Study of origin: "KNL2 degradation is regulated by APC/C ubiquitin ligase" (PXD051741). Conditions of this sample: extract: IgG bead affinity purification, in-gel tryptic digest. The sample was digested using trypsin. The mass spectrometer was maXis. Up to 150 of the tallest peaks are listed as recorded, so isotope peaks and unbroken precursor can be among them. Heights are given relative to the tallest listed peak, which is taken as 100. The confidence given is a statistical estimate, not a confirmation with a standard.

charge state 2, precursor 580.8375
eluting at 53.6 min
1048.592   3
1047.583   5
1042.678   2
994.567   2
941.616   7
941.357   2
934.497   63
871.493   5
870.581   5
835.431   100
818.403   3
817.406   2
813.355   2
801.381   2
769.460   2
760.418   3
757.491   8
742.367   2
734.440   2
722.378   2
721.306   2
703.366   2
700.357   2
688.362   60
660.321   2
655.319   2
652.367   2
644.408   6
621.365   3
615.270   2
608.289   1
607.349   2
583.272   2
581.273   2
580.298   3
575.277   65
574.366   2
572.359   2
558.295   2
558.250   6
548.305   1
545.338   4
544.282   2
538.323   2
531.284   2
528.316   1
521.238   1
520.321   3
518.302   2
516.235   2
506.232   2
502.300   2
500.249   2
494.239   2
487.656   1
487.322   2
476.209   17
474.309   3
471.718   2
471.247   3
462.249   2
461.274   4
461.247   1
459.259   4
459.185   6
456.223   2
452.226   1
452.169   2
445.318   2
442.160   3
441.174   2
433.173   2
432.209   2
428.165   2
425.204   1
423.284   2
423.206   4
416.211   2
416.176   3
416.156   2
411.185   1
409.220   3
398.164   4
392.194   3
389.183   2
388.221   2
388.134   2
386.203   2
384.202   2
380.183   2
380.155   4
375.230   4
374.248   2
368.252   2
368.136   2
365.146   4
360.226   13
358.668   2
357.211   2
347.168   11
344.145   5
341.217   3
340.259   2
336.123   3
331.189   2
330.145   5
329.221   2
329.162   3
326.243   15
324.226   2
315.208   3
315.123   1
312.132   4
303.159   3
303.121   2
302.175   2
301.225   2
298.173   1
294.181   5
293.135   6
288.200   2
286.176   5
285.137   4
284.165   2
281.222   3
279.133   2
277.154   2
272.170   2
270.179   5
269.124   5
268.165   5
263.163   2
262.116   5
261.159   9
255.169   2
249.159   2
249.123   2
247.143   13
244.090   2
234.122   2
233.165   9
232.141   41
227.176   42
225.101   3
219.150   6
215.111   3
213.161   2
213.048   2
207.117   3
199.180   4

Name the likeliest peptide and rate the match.
* ILVFIVEDGR [very strong]

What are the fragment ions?
232.141 → y2
347.168 → y3
476.209 → y4
575.277 → y5
688.362 → y6
835.431 → y7
934.497 → y8
1047.583 → y9
227.176 → b2
326.243 → b3
215.111 → y2-NH3
459.185 → y4-NH3
558.250 → y5-NH3
818.403 → y7-NH3
199.180 → a2
213.161 → internal LV
219.150 → internal VF-CO
233.165 → internal FI-CO
247.143 → internal VF
261.159 → internal FI
344.145 → internal VED
360.226 → internal LVF
1048.592 → y9 isotope

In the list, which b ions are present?
b2 and b3.

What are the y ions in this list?
y2, y3, y4, y5, y6, y7, y8 and y9.